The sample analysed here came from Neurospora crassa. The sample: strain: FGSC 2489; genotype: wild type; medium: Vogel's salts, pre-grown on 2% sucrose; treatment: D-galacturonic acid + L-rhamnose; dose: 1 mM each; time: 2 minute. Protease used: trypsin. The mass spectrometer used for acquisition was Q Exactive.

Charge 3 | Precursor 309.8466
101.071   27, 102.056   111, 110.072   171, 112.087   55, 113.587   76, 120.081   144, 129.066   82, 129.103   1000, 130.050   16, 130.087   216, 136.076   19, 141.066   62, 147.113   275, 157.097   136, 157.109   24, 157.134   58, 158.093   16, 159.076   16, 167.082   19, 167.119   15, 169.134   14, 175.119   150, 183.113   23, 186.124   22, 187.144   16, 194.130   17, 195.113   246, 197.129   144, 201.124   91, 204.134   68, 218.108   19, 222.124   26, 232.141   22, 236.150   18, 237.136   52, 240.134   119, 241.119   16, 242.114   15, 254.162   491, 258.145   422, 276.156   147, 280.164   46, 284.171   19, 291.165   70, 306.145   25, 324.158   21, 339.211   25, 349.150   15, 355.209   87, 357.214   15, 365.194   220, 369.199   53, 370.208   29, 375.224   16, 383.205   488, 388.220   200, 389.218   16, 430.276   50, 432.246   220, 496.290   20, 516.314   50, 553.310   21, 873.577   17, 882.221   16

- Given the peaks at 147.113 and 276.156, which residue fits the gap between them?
  Here the gap is 129.043, a match for glutamate (E) with its residue mass of 129.043.

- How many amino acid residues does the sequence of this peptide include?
  It has 8 residues.

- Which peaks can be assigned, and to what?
  147.113	y1 +K
276.156	y2 +E
375.224	y3 +V
432.246	y4 +G
254.162	b2 +RP
383.205	b3 +E
496.290	b4 +I
553.310	b5 +G
129.103	y1-H2O
130.087	y1-NH3
258.145	y2-H2O
357.214	y3-H2O
236.150	b2-H2O
237.136	b2-NH3
365.194	b3-H2O
240.134	b4-NH3(2+)
355.209	a3
157.097	GV internal
102.056	E immonium
112.087	R-NH3 immonium

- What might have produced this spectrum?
  RPEIGVEK
Confidence: confident
Could also be: -

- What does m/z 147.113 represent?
  m/z 147.113 is due to y1, that is, the last residue (K), charge 1+.

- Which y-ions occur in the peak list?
  y1, y2, y3 and y4.

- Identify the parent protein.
  Elongation factor Tu (NCU03737, Q1K7X3), residues 218 to 225.

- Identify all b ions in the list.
  b2, b3, b4 and b5.